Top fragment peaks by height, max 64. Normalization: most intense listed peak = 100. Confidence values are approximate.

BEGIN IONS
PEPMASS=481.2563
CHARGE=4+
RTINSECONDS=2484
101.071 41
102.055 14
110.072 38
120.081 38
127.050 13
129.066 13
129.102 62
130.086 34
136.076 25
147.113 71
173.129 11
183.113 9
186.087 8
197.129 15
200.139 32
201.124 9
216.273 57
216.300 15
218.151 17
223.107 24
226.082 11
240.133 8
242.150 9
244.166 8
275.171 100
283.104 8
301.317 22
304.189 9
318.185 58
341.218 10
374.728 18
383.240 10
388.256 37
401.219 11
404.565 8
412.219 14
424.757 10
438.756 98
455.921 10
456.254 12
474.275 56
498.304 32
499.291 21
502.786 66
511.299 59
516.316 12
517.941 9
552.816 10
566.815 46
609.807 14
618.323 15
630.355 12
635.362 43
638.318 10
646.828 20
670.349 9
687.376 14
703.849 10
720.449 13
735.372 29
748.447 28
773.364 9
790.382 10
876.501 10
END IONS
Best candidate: REIVHIQAGQCGNQIGAK
Match probability: 50%
Competing matches: REIVHLQAGQCGNQIGAK 50%
Mass alone cannot separate the I and L versions.
Neutral mass: 1920.996 Da
Fragment matches (first sequence): imm(Q) at 101.071, imm(E) at 102.055, imm(H) at 110.072, int. AG at 129.066, y1-H2O at 129.102, y1-NH3 at 130.086, y1 at 147.113, int. GQ at 186.087, y2-H2O at 200.139, y2-NH3 at 201.124, y2 at 218.151, int. IQ at 242.150, y3 at 275.171, b5++ at 318.185, b6++ at 374.728, y4 at 388.256, b7++ at 438.756, b8++ at 474.275, b4 at 498.304, y5-NH3 at 499.291, b9++ at 502.786, y5 at 516.316, b10++ at 566.815, b11-NH3++ at 609.807, b11++ at 618.323, y6 at 630.355, b5 at 635.362, b12-NH3++ at 638.318, b12++ at 646.828, y7-NH3 at 670.349, y7 at 687.376, b13++ at 703.849, a6 at 720.449, b6 at 748.447, y8-NH3 at 773.364, y8 at 790.382, b7 at 876.501

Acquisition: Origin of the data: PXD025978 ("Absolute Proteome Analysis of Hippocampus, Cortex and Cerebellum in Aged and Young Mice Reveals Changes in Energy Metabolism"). The sample analysed here came from Mus musculus. Sample conditions: strain: C57BL/10J; extract: SDS lysate, MED FASP LysC and trypsin digest. Digestion protease: trypsin. Fragmentation was carried out by HCD, with Q Exactive HF as the instrument.